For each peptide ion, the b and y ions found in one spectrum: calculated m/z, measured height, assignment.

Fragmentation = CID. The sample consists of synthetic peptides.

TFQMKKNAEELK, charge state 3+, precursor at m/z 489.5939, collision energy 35
147.113		4.5 (y1);
195.123		0.9 (y3^2+);
249.123		17.3 (b2);
260.197		29.6 (y2);
295.163		0.9 (y5^2+);
352.185		1.7 (y6^2+);
377.182		6.9 (b3);
382.710		5.8 (b6^2+);
389.239		10.1 (y3);
416.232		5.9 (y7^2+);
439.731		9.9 (b7^2+);
475.250		17.4 (b8^2+);
480.280		36.2 (y8^2+);
508.222		2.7 (b4);
518.282		4.7 (y4);
539.771		2.8 (b9^2+);
545.800		31.9 (y9^2+);
589.319		7.2 (y5);
604.292		31.7 (b10^2+);
609.829		100.0 (y10^2+);
636.317		2.1 (b5);
660.834		17.2 (b11^2+);
683.363		18.0 (y11^2+);
703.362		10.5 (y6);
764.412		2.8 (b6);
831.457		9.1 (y7);
878.455		0.1 (b7);
949.492		0.1 (b8);
959.552		3.5 (y8);
1090.593		0.3 (y9)

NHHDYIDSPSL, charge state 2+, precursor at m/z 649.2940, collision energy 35
219.134		7.7 (y2);
252.109		6.6 (b2);
316.187		100.0 (y3);
334.133		0.5 (b5^2+);
389.168		3.3 (b3);
403.219		47.3 (y4);
448.188		2.1 (b7^2+);
491.704		14.0 (b8^2+);
504.195		7.3 (b4);
518.246		22.6 (y5);
523.743		2.0 (y9^2+);
540.231		37.5 (b9^2+);
583.747		89.9 (b10^2+);
592.273		10.0 (y10^2+);
631.330		77.6 (y6);
667.258		22.1 (b5);
780.342		63.1 (b6);
794.393		5.0 (y7);
895.369		72.1 (b7);
909.420		2.6 (y8);
982.401		89.6 (b8);
1046.479		6.7 (y9);
1079.454		0.4 (b9);
1166.486		0.7 (b10)

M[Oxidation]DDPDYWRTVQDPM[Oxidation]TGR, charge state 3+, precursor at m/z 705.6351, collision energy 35
232.140		0.4 (y2);
263.070		7.6 (b2);
289.142		2.2 (y5^2+);
333.188		0.5 (y3);
346.655		0.2 (y6^2+);
378.097		13.2 (b3);
410.685		2.4 (y7^2+);
460.219		0.8 (y8^2+);
475.149		0.4 (b4);
480.223		0.6 (y4);
510.743		0.8 (y9^2+);
548.214		2.7 (b8^2+);
577.276		24.3 (y5);
588.793		8.0 (y10^2+);
590.176		5.1 (b5);
598.737		5.8 (b9^2+);
648.272		17.2 (b10^2+);
681.833		14.0 (y11^2+);
692.303		7.3 (y6);
712.301		0.3 (b11^2+);
753.240		3.9 (b6);
763.364		11.7 (y12^2+);
769.814		9.6 (b12^2+);
818.341		0.1 (b13^2+);
820.362		27.1 (y7);
869.404		100.0 (y14^2+);
891.859		0.7 (b14^2+);
919.430		1.9 (y8);
926.918		28.9 (y15^2+);
939.319		2.9 (b7);
942.382		0.3 (b15^2+);
970.893		0.3 (b16^2+);
984.431		7.5 (y16^2+);
1020.478		1.1 (y9);
1095.420		1.1 (b8);
1176.579		0.4 (y10);
1196.468		0.5 (b9);
1295.536		1.9 (b10);
1538.622		0.4 (b12)

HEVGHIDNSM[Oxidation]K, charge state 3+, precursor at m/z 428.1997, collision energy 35
134.058		0.2 (b2^2+);
147.113		7.5 (y1);
191.094		0.3 (y3^2+);
212.103		1.3 (b4^2+);
248.115		60.9 (y4^2+);
267.109		89.1 (b2);
280.632		81.3 (b5^2+);
294.148		4.7 (y2);
305.629		3.5 (y5^2+);
337.174		18.9 (b6^2+);
362.171		27.8 (y6^2+);
366.177		6.1 (b3);
381.180		7.8 (y3);
394.688		78.1 (b7^2+);
430.700		1.1 (y7^2+);
451.709		12.9 (b8^2+);
459.211		12.8 (y8^2+);
495.223		47.9 (y4);
495.225		47.9 (b9^2+);
508.745		35.2 (y9^2+);
560.258		100.0 (b5);
568.743		18.2 (b10^2+);
573.266		36.7 (y10^2+);
610.250		82.9 (y5);
673.342		2.9 (b6);
723.334		34.9 (y6);
788.369		1.2 (b7)

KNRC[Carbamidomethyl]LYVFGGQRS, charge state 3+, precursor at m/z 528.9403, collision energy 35
200.127		0.3 (b3^2+);
224.119		0.2 (y4^2+);
243.145		1.4 (b2);
252.630		0.6 (y5^2+);
262.151		1.4 (y2);
280.142		1.2 (b4^2+);
326.164		13.6 (y6^2+);
336.684		7.2 (b5^2+);
375.698		2.7 (y7^2+);
390.210		2.9 (y3);
399.246		2.9 (b3);
418.216		39.0 (b6^2+);
447.231		19.6 (y4);
457.230		3.6 (y8^2+);
467.750		72.7 (b7^2+);
504.252		89.8 (y5);
513.772		4.2 (y9^2+);
541.284		25.3 (b8^2+);
559.277		1.8 (b4);
569.795		10.6 (b9^2+);
593.787		1.4 (y10^2+);
598.306		3.3 (b10^2+);
651.321		100.0 (y6);
662.335		3.9 (b11^2+);
671.838		8.7 (y11^2+);
672.361		10.9 (b5);
728.859		41.1 (y12^2+);
740.385		24.3 (b12^2+);
750.389		27.7 (y7);
835.424		6.6 (b6);
913.453		4.6 (y8);
934.493		8.4 (b7);
1026.537		0.1 (y9);
1081.561		0.3 (b8);
1195.604		0.1 (b10)

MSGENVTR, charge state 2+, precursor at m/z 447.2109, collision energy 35
175.119		4.0 (y1);
219.080		28.6 (b2);
245.143		0.7 (y4^2+);
276.101		18.8 (b3);
276.167		18.8 (y2);
338.175		3.1 (y6^2+);
375.235		5.9 (y3);
381.691		5.9 (y7^2+);
405.144		12.8 (b4);
489.278		26.3 (y4);
519.187		1.8 (b5);
618.255		10.3 (b6);
618.321		10.3 (y5);
675.342		100.0 (y6);
719.303		3.1 (b7);
762.374		70.9 (y7)

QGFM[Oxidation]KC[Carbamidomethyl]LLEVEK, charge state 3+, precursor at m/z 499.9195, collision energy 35
147.113		3.8 (y1);
186.087		1.6 (b2);
188.116		0.1 (y3^2+);
252.637		0.6 (y4^2+);
276.155		5.2 (y2);
304.647		7.6 (b5^2+);
309.179		16.2 (y5^2+);
333.156		0.7 (b3);
365.721		4.8 (y6^2+);
375.224		29.6 (y3);
384.662		5.7 (b6^2+);
441.204		7.9 (b7^2+);
445.736		20.3 (y7^2+);
480.191		6.3 (b4);
504.266		20.8 (y4);
509.784		47.3 (y8^2+);
562.267		4.4 (b9^2+);
583.301		14.1 (y9^2+);
608.286		6.1 (b5);
611.802		4.0 (b10^2+);
617.350		100.0 (y5);
656.836		14.6 (y10^2+);
676.323		7.2 (b11^2+);
685.346		13.5 (y11^2+);
730.435		22.7 (y6);
768.317		0.8 (b6);
881.401		0.5 (b7);
890.465		6.6 (y7);
994.485		0.1 (b8);
1018.560		0.2 (y8)

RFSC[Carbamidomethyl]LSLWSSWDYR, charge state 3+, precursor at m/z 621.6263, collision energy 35
175.119		0.3 (y1);
227.108		3.0 (y3^2+);
276.123		2.3 (b4^2+);
304.177		1.8 (b2);
320.148		1.6 (y4^2+);
332.665		1.3 (b5^2+);
338.182		20.3 (y2);
363.664		5.5 (y5^2+);
376.181		9.7 (b6^2+);
391.209		2.6 (b3);
407.180		7.8 (y6^2+);
432.723		8.3 (b7^2+);
453.209		16.7 (y3);
500.220		27.4 (y7^2+);
525.763		55.5 (b8^2+);
551.240		10.7 (b4);
556.762		22.0 (y8^2+);
569.279		49.8 (b9^2+);
600.278		20.8 (y9^2+);
612.795		100.0 (b10^2+);
639.289		33.4 (y4);
656.820		2.6 (y10^2+);
664.324		5.5 (b5);
705.835		7.0 (b11^2+);
726.321		38.4 (y5);
751.356		13.6 (b6);
763.348		16.9 (b12^2+);
813.353		44.7 (y6);
844.880		8.4 (b13^2+);
853.885		2.5 (y13^2+);
864.440		33.4 (b7);
999.432		19.8 (y7);
1050.519		5.5 (b8);
1112.516		2.5 (y8);
1137.551		0.6 (b9);
1199.548		1.1 (y9);
1224.583		0.1 (b10)

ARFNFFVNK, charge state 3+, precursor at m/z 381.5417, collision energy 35
131.081		0.8 (y2^2+);
147.113		10.9 (y1);
180.616		5.0 (y3^2+);
188.111		0.4 (b3^2+);
228.146		4.9 (b2);
245.132		5.6 (b4^2+);
254.150		34.0 (y4^2+);
261.156		15.7 (y2);
318.666		32.8 (b5^2+);
327.684		16.6 (y5^2+);
360.224		100.0 (y3);
375.214		69.9 (b3);
392.200		34.1 (b6^2+);
441.735		5.0 (b7^2+);
458.240		7.9 (y7^2+);
489.257		14.6 (b4);
498.756		8.1 (b8^2+);
507.293		63.0 (y4);
536.290		1.6 (y8^2+);
636.325		13.2 (b5);
654.361		2.5 (y5);
768.404		0.3 (y6);
783.394		1.0 (b6);
882.462		0.1 (b7)

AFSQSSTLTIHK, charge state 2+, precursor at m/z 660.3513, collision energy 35
219.113		9.1 (b2);
284.172		19.5 (y2);
306.145		6.4 (b3);
356.721		0.8 (y6^2+);
397.256		11.2 (y3);
400.237		2.5 (y7^2+);
434.203		3.6 (b4);
498.303		41.3 (y4);
507.783		3.9 (y9^2+);
521.235		8.0 (b5);
551.299		100.0 (y10^2+);
587.299		4.3 (b11^2+);
608.267		2.9 (b6);
611.388		19.3 (y5);
624.833		19.0 (y11^2+);
709.315		1.3 (b7);
712.435		18.2 (y6);
799.467		42.1 (y7);
822.399		6.0 (b8);
886.499		74.4 (y8);
923.447		3.9 (b9);
1014.558		13.8 (y9);
1036.531		3.4 (b10);
1101.590		35.4 (y10);
1173.590		23.0 (b11);
1248.658		0.2 (y11)

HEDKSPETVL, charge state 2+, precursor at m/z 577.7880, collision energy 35
231.170		4.0 (y2);
267.109		14.4 (b2);
299.135		0.1 (b5^2+);
332.218		1.2 (y3);
347.661		0.7 (b6^2+);
382.136		8.4 (b3);
387.224		0.1 (y7^2+);
412.183		14.7 (b7^2+);
444.737		7.8 (y8^2+);
461.261		0.9 (y4);
462.707		16.5 (b8^2+);
510.231		8.4 (b4);
512.241		100.0 (b9^2+);
558.313		9.4 (y5);
597.263		6.2 (b5);
645.345		3.2 (y6);
694.315		0.7 (b6);
773.440		5.2 (y7);
823.358		15.9 (b7);
888.467		22.0 (y8);
924.406		8.3 (b8);
1017.510		12.6 (y9);
1023.474		1.1 (b9)

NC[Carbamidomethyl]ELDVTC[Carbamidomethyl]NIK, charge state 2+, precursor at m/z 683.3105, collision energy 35
260.197		2.2 (y2);
275.081		29.9 (b2);
318.163		0.1 (y5^2+);
367.697		0.1 (y6^2+);
374.240		6.9 (y3);
404.123		33.8 (b3);
425.210		0.1 (y7^2+);
517.208		27.1 (b4);
534.270		32.2 (y4);
546.274		0.4 (y9^2+);
632.234		24.4 (b5);
635.318		100.0 (y5);
731.303		29.3 (b6);
734.387		35.9 (y6);
832.351		12.8 (b7);
849.413		99.1 (y7);
962.498		65.1 (y8);
992.381		3.4 (b8);
1091.540		66.0 (y9);
1106.424		2.9 (b9);
1219.508		12.9 (b10);
1251.571		0.1 (y10)